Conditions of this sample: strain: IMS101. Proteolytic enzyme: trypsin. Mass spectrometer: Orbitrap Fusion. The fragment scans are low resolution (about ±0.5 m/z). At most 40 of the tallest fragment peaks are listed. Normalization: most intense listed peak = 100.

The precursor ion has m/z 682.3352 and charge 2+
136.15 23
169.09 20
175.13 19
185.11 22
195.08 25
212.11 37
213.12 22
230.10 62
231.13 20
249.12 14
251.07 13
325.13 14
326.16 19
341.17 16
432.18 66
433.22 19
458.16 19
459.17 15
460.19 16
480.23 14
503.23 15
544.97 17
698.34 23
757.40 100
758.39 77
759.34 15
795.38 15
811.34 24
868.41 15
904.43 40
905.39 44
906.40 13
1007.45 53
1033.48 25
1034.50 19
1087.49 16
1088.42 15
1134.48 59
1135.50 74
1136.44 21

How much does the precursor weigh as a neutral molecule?
It comes to 1362.656 Da, via (m/z − 1.00728) × 2.

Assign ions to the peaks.
mz,ion
175.13,y1
212.11,b2-H2O
230.10,b2
432.18,y3
433.22,y3 13C
460.19,b4
757.40,y6
904.43,y7
1033.48,y8
1034.50,y8 13C
1134.48,y9

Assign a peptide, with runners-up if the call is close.
TQTEFPIDWAR
Reliability: very high
Competing matches: none close

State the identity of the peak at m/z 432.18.
The signal at m/z 432.18 is annotated y3: the last 3 residues (WAR), charge 1+.

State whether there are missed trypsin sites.
None.

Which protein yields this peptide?
TPR repeat (Tery_2481, Q111Y5), residues 971 to 981.

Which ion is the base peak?
m/z 757.40 = y6; the last 6 residues (PIDWAR), charge 1+.